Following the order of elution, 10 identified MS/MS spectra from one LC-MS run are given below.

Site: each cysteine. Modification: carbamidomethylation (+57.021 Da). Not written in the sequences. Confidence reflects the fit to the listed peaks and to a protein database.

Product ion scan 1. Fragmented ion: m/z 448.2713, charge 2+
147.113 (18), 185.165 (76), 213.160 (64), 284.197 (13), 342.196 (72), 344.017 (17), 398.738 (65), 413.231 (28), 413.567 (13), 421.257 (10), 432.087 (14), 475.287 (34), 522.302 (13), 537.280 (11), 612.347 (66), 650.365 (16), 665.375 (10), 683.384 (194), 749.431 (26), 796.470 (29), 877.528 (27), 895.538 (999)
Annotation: 147.113 y1, 475.287 y4, 612.347 y5, 683.384 y6, 342.196 y6(2+), 796.470 y7, 398.738 y7(2+), 213.160 b2, 284.197 b3, 421.257 b4, 522.302 b5, 650.365 b6, 749.431 b7, 665.375 y6-H2O, 185.165 a2, 895.538 prec
Interpretation: VLAHTQVK 99%
PTMs: none | Residues whose order the peaks leave open: none

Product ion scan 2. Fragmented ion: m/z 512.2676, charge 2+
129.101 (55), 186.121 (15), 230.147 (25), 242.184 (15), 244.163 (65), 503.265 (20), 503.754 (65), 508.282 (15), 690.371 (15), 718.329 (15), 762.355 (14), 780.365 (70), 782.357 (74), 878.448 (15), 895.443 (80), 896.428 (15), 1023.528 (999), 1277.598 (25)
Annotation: 244.163 y2, 242.184 b2, 780.365 b7, 129.101 y1-H2O, 762.355 b7-H2O, 503.265 prec-H2O(2+), 503.754 prec-NH3(2+), 1023.528 prec
Interpretation: KLGCYSAPK 90%
PTMs: only the fixed ones | Residues whose order the peaks leave open: K1-L2, G3-A7, P8-K9

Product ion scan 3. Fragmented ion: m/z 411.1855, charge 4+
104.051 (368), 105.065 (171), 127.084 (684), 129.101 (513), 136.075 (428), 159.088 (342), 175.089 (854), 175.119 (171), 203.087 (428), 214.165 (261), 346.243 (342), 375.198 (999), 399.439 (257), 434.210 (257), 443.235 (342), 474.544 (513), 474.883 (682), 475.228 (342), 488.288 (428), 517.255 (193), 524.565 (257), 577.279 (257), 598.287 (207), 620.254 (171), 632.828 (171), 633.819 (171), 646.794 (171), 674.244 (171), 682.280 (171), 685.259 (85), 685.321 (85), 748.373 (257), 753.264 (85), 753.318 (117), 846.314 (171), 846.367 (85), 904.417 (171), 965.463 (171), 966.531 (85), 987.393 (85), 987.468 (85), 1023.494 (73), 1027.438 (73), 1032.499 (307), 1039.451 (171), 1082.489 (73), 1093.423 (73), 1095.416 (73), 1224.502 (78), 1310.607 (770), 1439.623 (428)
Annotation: 346.243 y3, 748.373 y7, 1032.499 y9, 598.287 y10(2+), 1310.607 y11, 1439.623 y12, 203.087 b2, 129.101 y1-H2O, 434.210 y8-H2O(2+), 646.794 y11-H2O(2+), 175.089 a2, 104.051 imm M, 136.075 imm Y
Interpretation: AMEDYFHGDTEKAK 90%
PTMs: none | Residues whose order the peaks leave open: A1-M2, F6-H7, G8-E11, K12-K14

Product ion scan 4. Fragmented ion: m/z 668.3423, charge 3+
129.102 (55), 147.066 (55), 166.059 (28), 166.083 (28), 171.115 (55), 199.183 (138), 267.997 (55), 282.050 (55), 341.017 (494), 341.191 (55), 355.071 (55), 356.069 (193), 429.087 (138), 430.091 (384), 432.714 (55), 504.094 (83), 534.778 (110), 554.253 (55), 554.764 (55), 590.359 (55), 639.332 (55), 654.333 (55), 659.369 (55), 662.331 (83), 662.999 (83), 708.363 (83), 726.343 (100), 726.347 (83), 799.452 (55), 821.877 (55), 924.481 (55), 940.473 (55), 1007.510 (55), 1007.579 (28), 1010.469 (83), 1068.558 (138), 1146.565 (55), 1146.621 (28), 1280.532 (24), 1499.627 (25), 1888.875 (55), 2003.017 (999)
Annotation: 726.347 y6, 940.473 y8, 1068.558 y10, 534.778 y10(2+), 639.332 b5, 432.714 b7(2+), 1146.565 b11-H2O, 662.331 prec-H2O(3+), 2003.017 prec
Interpretation: RFYTAPQAAGTIHGDLER 90%
PTMs: none | Residues whose order the peaks leave open: R1-A5, P6-Q7, A9-G10, T11-I12, H13-R18

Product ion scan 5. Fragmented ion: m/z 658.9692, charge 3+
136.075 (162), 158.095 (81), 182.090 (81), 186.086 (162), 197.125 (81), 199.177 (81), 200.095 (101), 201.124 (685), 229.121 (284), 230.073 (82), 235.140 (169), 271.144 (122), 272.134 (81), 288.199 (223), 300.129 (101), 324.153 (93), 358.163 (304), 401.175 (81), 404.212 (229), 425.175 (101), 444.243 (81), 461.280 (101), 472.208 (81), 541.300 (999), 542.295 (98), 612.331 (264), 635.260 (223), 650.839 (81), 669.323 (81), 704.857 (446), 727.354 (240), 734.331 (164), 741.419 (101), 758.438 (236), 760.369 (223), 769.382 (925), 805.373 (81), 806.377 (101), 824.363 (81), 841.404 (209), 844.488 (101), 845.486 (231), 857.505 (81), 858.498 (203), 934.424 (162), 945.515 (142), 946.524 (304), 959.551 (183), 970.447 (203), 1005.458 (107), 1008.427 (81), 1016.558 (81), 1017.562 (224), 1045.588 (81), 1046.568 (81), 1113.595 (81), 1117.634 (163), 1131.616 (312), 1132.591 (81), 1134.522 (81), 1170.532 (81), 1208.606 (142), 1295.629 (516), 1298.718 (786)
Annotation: 444.243 y4, 541.300 y5, 612.331 y6, 727.354 y7, 841.404 y8, 970.447 y9, 1170.532 y11, 635.260 b5, 734.331 b6, 805.373 b7, 934.424 b8, 1005.458 b9, 201.124 y2-NH3, 824.363 y8-NH3, 235.140 a2, 324.153 int. PPE, 136.075 imm Y
Interpretation: YVDEQVAEAENDAPPEAK 99%
PTMs: none | Residues whose order the peaks leave open: Y1-Q5, P15-K18

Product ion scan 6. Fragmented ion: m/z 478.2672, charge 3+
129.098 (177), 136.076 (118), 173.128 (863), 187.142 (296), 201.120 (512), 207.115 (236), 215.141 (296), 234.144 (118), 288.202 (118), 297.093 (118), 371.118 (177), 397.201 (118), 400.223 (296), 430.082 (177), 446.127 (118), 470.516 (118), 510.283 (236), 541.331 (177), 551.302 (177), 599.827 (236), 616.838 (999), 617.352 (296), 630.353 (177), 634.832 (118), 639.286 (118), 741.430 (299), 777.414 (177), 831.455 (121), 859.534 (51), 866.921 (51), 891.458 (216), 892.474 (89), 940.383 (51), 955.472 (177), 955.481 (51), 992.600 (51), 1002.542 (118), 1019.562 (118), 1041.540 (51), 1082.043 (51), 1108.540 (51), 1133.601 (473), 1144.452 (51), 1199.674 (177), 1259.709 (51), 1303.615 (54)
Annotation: 288.202 y2, 630.353 y5, 777.414 y6, 891.458 y7, 1019.562 y8, 510.283 y8(2+), 1133.601 y9, 616.838 y10(2+), 201.120 b2, 1002.542 y8-NH3, 173.128 a2
Interpretation: SLVNKNFNEVLR 99%
PTMs: none | Residues whose order the peaks leave open: S1-L2, N8-V10, L11-R12

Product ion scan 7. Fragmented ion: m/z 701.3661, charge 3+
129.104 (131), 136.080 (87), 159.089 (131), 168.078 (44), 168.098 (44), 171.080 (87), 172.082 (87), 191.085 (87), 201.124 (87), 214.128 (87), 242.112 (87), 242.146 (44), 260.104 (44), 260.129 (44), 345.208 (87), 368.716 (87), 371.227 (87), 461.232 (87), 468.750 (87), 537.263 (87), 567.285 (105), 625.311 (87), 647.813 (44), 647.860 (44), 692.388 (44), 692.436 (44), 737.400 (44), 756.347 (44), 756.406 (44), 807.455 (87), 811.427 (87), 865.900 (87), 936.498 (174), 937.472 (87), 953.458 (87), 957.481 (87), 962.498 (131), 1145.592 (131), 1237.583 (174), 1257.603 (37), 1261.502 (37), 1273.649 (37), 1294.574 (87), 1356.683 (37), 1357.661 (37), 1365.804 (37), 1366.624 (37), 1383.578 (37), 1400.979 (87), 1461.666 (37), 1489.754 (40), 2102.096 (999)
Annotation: 567.285 y4, 737.400 y6, 214.128 b2, 807.455 b9, 936.498 b10, 468.750 b10(2+), 1237.583 b12, 129.104 y1-H2O, 962.498 y8-H2O, 2102.096 prec, 242.112 int. PSG, 159.089 imm W
Interpretation: GRPLAPSGAEWDKAVAYWK 90%
PTMs: none | Residues whose order the peaks leave open: G1-R2, P3-A9, W11-D12, A14-V15, A16-K19

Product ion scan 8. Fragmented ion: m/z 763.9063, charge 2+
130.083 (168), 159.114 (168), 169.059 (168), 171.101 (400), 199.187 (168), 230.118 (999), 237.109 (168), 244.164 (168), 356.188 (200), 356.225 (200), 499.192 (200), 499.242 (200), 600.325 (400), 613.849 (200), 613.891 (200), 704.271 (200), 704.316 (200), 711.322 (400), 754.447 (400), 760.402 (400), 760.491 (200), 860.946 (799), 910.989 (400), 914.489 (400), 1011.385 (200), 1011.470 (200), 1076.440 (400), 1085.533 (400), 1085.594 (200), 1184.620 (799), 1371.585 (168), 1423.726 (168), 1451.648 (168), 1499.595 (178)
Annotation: 244.164 y2, 600.325 y6, 1085.533 y10, 1184.620 y11, 230.118 b3, 130.083 y1-NH3
Interpretation: SAAIVNEELGALDPK 90%
PTMs: none | Residues whose order the peaks leave open: S1-A3, N6-L9, G10-D13, P14-K15

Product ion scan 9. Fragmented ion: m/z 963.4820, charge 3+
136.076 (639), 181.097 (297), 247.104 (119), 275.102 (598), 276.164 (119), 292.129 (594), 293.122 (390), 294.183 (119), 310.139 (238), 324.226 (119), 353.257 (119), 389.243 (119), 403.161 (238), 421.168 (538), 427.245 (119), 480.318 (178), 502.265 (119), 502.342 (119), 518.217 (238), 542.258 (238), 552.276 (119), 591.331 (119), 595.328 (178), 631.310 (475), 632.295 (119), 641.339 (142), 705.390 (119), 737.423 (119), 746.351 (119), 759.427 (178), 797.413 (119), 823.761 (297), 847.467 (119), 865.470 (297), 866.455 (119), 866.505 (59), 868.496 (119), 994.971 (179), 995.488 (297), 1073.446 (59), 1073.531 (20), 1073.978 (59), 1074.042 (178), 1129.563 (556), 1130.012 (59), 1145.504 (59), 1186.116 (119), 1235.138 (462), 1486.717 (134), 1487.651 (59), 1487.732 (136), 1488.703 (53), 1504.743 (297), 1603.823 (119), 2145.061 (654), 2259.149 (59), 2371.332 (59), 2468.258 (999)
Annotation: 389.243 y3, 502.342 y4, 759.427 y6, 1504.743 y12, 1603.823 y13, 994.971 y17(2+), 2145.061 y19, 1129.563 y20(2+), 1186.116 y21(2+), 2468.258 y22, 421.168 b3, 518.217 b4, 631.310 b5, 502.265 y8-H2O(2+), 1486.717 y12-H2O, 275.102 b2-H2O, 403.161 b3-H2O, 292.129 int. YQ, 324.226 int. PLI, 480.318 int. PLIGV, 136.076 imm Y, 1487.732 y12-H2O M+1
Interpretation: [Acetyl]-SYQPLIGVDAAQVPQEEFDQELKNK 90%
PTMs: acetylation on the N-terminus | Residues whose order the peaks leave open: S1-Q3, G7-V8, D9-Q12, P14-D19, Q20-E21, K23-K25

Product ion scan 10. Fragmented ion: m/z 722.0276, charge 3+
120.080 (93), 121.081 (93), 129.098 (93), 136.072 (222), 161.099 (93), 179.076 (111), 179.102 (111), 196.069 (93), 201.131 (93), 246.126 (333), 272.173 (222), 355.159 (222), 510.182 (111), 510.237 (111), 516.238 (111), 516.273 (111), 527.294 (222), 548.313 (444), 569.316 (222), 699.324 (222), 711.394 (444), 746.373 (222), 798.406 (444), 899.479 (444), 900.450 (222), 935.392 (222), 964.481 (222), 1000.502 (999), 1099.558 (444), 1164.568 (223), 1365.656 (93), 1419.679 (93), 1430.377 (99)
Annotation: 272.173 y2, 548.313 y4, 711.394 y5, 798.406 y6, 899.479 y7, 1000.502 y8, 1099.558 y9, 1164.568 b10, 246.126 a2, 120.080 imm F
Interpretation: CLIEDFSSIVTTSYYIPR 90%
PTMs: only the fixed ones | Residues whose order the peaks leave open: C1-I9, Y15-I16, P17-R18

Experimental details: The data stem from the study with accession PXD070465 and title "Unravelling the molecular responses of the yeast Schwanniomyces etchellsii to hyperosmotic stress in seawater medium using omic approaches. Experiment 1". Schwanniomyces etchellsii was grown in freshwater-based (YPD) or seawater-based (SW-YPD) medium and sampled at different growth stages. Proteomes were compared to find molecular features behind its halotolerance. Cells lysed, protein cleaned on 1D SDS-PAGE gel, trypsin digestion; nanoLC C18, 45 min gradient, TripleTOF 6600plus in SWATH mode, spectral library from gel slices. Sample conditions: organism: Schwanniomyces etchellsii; strain: CECT 11406; material: yeast cells. Cleavage enzyme: trypsin. Mass spectrometer used: TripleTOF 6600+.